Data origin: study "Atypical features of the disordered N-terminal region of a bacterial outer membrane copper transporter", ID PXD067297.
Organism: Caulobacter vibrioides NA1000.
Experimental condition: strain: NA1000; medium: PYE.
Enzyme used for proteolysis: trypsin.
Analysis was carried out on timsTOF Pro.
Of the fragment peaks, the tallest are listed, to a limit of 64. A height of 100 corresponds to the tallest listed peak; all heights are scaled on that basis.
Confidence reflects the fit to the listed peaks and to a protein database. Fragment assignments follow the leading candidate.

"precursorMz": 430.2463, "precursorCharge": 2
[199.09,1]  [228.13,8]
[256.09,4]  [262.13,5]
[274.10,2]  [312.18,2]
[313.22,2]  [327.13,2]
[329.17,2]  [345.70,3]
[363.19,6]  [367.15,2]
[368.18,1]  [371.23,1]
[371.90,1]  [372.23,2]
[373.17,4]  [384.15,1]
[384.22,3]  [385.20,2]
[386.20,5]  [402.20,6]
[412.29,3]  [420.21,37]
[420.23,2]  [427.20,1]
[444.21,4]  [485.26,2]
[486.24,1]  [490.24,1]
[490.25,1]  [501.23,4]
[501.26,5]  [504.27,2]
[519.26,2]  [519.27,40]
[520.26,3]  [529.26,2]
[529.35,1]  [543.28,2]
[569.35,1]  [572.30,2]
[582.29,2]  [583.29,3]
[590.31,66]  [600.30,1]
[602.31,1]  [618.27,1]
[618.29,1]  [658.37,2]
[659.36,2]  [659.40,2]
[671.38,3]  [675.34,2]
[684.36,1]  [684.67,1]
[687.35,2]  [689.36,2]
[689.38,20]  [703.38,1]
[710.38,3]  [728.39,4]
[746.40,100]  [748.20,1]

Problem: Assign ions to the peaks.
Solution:
262.13 y2
420.21 y4
519.27 y5
590.31 y6
689.38 y7
746.40 y8
402.20 y4-H2O
501.26 y5-H2O
572.30 y6-H2O
671.38 y7-H2O
728.39 y8-H2O
373.17 internal VGTD

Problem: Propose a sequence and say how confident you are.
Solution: {"IGVAVGTDK": "99%"}

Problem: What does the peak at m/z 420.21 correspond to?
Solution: The peak at m/z 420.21 belongs to y4, i.e. the last 4 residues (GTDK), charge 1+.

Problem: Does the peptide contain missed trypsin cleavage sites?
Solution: Missed sites: 0.